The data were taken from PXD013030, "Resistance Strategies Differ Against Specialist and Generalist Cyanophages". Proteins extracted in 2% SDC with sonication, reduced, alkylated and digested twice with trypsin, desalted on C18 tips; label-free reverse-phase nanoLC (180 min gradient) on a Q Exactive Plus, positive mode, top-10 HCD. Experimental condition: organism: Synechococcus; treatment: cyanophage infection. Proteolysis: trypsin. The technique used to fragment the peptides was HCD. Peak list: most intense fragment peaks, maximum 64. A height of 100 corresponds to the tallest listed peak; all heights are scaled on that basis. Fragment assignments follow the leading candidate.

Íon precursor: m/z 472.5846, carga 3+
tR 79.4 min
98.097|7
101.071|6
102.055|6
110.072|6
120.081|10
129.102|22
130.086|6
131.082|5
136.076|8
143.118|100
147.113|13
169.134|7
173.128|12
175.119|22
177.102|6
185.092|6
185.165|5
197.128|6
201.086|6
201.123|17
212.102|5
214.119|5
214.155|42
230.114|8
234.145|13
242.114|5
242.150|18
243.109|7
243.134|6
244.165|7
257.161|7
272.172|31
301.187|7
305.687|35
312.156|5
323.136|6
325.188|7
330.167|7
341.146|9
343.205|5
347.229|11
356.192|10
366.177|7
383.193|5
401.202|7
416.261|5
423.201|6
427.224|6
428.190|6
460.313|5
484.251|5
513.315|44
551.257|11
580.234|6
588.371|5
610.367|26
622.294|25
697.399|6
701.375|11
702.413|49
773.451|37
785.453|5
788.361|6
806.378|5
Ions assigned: 513.32 (y4) | 305.69 (y5^2) | 610.37 (y5) | 622.29 (b6) | 175.12 (y1) | 201.12 (a2) | 551.26 (b5) | 366.18 (b3) | 257.16 (y4^2) | 110.07 (imm. H) | 697.40 (y6) | 788.36 (b8-H2O) | 101.07 (imm. Q) | 423.20 (b4) | 212.10 (b4^2) | 416.26 (y3) | 806.38 (b8)
Potential peptides: {"DIHGQAPSPPIQR": 0.99}
Modified residues: none | Chemical formula: C61H98N20O19 | Calculated mass: 1414.7317 Da | Mass error: +0.2 ppm | Intensity explained: 29% | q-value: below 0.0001 | Residues whose order the peaks leave open: D1-H3, I11-Q12